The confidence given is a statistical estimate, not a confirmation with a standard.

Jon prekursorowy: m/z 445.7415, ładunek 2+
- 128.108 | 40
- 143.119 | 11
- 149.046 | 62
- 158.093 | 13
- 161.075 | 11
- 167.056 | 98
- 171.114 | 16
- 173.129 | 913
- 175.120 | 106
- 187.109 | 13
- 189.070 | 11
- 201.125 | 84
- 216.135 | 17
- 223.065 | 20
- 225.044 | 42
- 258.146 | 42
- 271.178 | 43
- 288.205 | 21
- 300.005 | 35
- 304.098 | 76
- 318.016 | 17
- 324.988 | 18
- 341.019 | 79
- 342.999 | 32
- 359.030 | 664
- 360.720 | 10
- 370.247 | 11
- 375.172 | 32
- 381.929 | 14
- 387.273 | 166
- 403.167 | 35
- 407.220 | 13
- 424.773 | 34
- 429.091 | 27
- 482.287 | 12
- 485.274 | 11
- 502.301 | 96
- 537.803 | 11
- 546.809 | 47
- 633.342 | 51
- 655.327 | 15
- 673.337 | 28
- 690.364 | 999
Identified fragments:
175.120: y1 +R
288.205: y2 +L
387.273: y3 +V
502.301: y4 +D
633.342: y5 +M
690.364: y6 +G
201.125: b2 +SI
258.146: b3 +G
158.093: y1-NH3
271.178: y2-NH3
370.247: y3-NH3
485.274: y4-NH3
673.337: y6-NH3
173.129: a2
143.119: int IG-CO
161.075: int GM-CO
171.114: int IG
189.070: int GM
304.098: int GMD
403.167: int GMDV
Match: SIGMDVLR
Estimated confidence: 99%
Molecular formula: C37H67N11O12S
Calculated monoisotopic mass: 889.4691 Da
Share of listed intensity explained: 67%
From protein: MoxR-like ATPase in aerotolerance operon (KsCSTR_19160, Q1Q2G9)
Taxon: Kuenenia stuttgartiensis
Order taken from the database: S1-I2

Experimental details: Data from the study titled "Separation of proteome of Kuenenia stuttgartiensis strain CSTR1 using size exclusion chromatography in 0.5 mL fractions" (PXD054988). The biological source of the sample is Candidatus Kuenenia stuttgartensis. Sample details: run type: fraction series; strain: CSTR1; material: cell extract; extract: size exclusion fraction F18 (0.5 mL); fraction: F18. The protease here was trypsin. The instrument in this experiment was Orbitrap Fusion; ions were fragmented by HCD.